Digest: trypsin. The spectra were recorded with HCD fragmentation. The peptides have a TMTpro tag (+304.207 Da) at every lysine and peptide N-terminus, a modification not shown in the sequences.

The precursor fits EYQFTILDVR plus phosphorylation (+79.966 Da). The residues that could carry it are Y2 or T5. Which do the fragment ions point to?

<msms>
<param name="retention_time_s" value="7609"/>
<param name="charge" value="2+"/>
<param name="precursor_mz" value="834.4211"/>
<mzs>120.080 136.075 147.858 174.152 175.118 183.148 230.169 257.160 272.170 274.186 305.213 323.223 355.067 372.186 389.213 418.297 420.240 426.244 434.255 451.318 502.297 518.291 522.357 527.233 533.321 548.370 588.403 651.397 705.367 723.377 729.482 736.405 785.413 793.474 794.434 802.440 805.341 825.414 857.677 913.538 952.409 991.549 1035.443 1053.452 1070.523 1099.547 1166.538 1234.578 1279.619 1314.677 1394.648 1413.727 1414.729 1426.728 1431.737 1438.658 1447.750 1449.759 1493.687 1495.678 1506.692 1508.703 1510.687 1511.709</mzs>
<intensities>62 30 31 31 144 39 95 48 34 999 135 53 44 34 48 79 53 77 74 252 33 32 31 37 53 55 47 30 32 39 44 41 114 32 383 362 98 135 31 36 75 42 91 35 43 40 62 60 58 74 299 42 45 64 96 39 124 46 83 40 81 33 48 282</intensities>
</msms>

When tested against b3 at 805.341, b4 at 952.409 and y8 at 991.549, the placement at Y2 holds and the placement at T5 does not. Position of the modification: Y2. Written out: EY(+79.97)QFTILDVR.

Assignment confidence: 99%
Annotated peaks: 120.08 (immonium F); 136.08 (immonium Y); 175.12 (y1); 257.16 (y2-NH3); 274.19 (y2); 305.21 (whole tag); 372.19 (y3-NH3); 389.21 (y3); 434.26 (b1); 502.30 (y4); 805.34 (b3); 825.41 (p-H2O^2); 952.41 (b4); 991.55 (y8); 1035.44 (b5-H2O); 1053.45 (b5); 1166.54 (b6); 1234.58 (y9); 1279.62 (b7); 1394.65 (b8)